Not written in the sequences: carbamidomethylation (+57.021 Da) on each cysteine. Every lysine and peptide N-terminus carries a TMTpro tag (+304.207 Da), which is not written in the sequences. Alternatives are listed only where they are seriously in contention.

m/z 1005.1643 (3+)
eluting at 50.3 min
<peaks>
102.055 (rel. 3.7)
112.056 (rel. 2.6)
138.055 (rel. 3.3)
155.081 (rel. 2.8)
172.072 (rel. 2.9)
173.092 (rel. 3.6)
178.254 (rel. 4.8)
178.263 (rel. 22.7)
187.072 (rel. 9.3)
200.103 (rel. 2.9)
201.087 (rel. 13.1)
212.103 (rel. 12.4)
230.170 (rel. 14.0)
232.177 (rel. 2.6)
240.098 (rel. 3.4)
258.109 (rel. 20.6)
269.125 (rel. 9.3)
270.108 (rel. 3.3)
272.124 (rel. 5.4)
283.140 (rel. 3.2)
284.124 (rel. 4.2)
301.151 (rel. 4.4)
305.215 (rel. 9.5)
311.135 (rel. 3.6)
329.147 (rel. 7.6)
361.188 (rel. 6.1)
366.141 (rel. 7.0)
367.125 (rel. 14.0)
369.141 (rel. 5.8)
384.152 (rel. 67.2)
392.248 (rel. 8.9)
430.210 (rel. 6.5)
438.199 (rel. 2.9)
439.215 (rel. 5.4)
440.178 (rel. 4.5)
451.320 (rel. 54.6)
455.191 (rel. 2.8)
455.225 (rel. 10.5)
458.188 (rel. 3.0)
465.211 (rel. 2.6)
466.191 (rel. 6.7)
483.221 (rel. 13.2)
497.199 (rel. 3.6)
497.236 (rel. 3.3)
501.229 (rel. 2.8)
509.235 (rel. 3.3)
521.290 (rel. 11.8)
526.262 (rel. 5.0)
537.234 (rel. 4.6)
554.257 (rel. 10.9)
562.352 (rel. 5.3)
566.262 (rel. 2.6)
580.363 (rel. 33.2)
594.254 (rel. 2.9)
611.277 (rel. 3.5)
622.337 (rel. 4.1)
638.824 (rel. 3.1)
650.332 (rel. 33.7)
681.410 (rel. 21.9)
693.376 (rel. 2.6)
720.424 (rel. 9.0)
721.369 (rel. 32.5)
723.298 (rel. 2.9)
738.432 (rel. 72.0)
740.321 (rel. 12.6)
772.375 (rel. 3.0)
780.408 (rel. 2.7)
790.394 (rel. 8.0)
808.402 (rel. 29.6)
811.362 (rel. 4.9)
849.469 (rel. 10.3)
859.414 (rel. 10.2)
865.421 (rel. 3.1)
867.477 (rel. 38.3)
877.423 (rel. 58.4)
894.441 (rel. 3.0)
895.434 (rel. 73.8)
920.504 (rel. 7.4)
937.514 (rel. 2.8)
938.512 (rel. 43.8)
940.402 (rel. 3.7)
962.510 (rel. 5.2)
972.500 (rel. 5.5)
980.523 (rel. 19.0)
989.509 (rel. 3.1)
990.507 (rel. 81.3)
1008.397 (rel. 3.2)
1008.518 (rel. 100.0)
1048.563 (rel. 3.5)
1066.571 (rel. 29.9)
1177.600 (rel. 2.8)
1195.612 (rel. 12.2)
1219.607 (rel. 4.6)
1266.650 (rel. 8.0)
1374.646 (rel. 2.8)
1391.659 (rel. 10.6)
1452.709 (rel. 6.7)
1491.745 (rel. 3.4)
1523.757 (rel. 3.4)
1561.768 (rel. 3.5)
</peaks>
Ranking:
#1 SEEASSLPNGDVAGEAEGAAEGTEK (very strong, 99%)
Error: +1.8 ppm | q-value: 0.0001 | Protein: SH3 domain-binding glutamic acid-rich protein (Sh3bgr, Q9WUZ7) | Residues: 108-132 | Precursor neutral mass: 3012.471 Da
Ions assigned:
451.320 → y1
580.363 → y2
681.410 → y3
738.432 → y4
867.477 → y5
938.512 → y6
1066.571 → y8
1195.612 → y9
1266.650 → y10
1452.709 → y12
1523.757 → y13
392.248 → b1
521.290 → b2
650.332 → b3
721.369 → b4
808.402 → b5
895.434 → b6
1008.518 → b7
1219.607 → b9
1391.659 → b11
1561.768 → b13
562.352 → y2-18
720.424 → y4-18
849.469 → y5-18
920.504 → y6-18
1048.563 → y8-18
1177.600 → y9-18
790.394 → b5-18
877.423 → b6-18
990.507 → b7-18
1374.646 → b11-17
622.337 → a3
693.376 → a4
780.408 → a5
980.523 → a7
172.072 → internal NG
173.092 → internal EA-28
187.072 → internal GE
200.103 → internal GAA
201.087 → internal EA
212.103 → internal PN
240.098 → internal AGE-18
258.109 → internal AGE
269.125 → internal PNG
272.124 → internal GDV
329.147 → internal AGEA
384.152 → internal PNGD
483.221 → internal PNGDV
554.257 → internal PNGDVA
102.055 → imm E
305.215 → intact tag

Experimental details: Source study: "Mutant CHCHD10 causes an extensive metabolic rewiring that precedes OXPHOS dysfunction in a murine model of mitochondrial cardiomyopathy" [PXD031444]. In terms of species, the sample is from Mus musculus. Conditions of this sample: material: heart. The proteins underwent trypsin digestion. Spectra were acquired by HCD fragmentation; the instrument was Orbitrap Fusion Lumos.